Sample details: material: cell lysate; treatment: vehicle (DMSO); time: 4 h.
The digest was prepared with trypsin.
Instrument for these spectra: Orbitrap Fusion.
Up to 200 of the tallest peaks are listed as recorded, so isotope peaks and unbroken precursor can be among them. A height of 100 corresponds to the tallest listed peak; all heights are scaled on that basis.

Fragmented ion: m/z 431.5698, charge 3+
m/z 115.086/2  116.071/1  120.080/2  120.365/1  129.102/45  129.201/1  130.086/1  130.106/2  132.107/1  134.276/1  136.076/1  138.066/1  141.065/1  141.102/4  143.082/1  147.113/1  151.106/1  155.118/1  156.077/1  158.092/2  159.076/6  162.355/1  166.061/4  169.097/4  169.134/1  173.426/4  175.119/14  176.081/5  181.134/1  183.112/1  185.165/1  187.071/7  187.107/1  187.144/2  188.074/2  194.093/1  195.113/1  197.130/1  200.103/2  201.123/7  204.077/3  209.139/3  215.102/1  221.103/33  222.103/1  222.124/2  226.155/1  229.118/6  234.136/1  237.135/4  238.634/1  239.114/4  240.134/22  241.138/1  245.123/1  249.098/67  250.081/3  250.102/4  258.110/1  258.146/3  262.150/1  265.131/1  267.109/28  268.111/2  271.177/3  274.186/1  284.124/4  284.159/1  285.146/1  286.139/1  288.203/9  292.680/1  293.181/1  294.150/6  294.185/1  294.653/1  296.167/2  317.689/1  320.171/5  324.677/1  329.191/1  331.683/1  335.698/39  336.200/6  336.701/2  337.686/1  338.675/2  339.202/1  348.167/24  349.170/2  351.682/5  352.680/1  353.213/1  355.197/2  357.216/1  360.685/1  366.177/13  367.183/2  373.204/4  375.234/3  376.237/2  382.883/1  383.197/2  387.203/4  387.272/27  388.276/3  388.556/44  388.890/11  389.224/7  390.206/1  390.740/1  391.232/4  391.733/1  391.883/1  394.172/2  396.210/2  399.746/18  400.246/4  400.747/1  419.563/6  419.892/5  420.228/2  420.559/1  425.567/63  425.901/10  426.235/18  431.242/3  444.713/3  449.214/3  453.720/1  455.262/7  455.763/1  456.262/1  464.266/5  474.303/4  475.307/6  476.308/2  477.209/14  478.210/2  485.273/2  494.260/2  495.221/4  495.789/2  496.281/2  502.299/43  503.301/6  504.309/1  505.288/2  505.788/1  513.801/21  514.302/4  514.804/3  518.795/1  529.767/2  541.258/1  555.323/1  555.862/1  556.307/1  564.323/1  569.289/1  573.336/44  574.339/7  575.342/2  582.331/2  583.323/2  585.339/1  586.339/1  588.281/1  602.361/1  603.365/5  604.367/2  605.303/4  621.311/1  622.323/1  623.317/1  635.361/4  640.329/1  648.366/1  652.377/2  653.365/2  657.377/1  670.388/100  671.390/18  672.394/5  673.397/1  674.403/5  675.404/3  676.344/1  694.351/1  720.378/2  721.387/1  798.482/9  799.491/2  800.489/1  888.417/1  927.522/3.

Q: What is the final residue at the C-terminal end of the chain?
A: Residue: arginine (R).

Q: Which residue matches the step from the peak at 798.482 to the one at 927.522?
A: The gap comes to 129.040. The residue that fits is glutamate (E), residue mass 129.043.

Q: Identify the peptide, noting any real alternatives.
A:
1. EHVEKPADVLR, probability 0.99

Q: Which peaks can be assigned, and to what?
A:
141.102	internal PA-CO
158.092	y1-NH3
169.097	internal PA
175.119	y1
187.107	internal DV-CO
201.123	internal VE-CO
209.139	internal HV-CO
215.102	internal DV
226.155	internal KP
229.118	internal VE
237.135	internal HV
239.114	a2
240.134	internal EK-H2O
241.138	internal EK-H2O iso1
249.098	b2-H2O
250.102	b2-H2O iso1
258.146	internal EK
267.109	b2
268.111	b2 iso1
271.177	y2-NH3
284.124	internal PAD
286.139	internal ADV
288.203	y2
335.698	y6++
336.200	y6++ iso1
336.701	y6++ iso2
339.202	internal VEK-H2O
348.167	b3-H2O
349.170	b3-H2O iso1
351.682	b6-H2O++
355.197	internal EKP
357.216	internal VEK
360.685	b6++
366.177	b3
367.183	b3 iso1
387.203	b7-H2O++
387.272	y3
388.276	y3 iso1
388.556	y10+++
388.890	y10+++ iso1
389.224	y10+++ iso2
390.740	y7-H2O++
391.232	y7-NH3++
391.733	y7-NH3++ iso1
396.210	b7++
399.746	y7++
400.246	y7++ iso1
400.747	y7++ iso2
425.567	precursor-H2O+++
425.901	precursor-H2O+++ iso1
426.235	internal EKPA
444.713	b8-H2O++
453.720	b8++
455.262	y8-H2O++
455.763	y8-H2O++ iso1
456.262	y8-H2O++ iso2
464.266	y8++
477.209	b4-H2O
478.210	b4-H2O iso1
485.273	y4-NH3
495.221	b4
502.299	y4
503.301	y4 iso1
504.309	y4 iso2
505.288	y9-NH3++
505.788	y9-NH3++ iso1
513.801	y9++
514.302	y9++ iso1
514.804	y9++ iso2
555.323	y5-H2O
556.307	y5-NH3
573.336	y5
574.339	y5 iso1
575.342	y5 iso2
582.331	y10++
605.303	b5-H2O
623.317	b5
652.377	y6-H2O
653.365	y6-NH3
670.388	y6
671.390	y6 iso1
672.394	y6 iso2
798.482	y7
799.491	y7 iso1
800.489	y7 iso2
888.417	b8-H2O
927.522	y8
Probable co-eluting peptide: DAAQVISR (2+), giving b2 187.071, b3 258.110, y2 262.150, y3 375.234, y4 474.303, y5 602.361, y6 673.397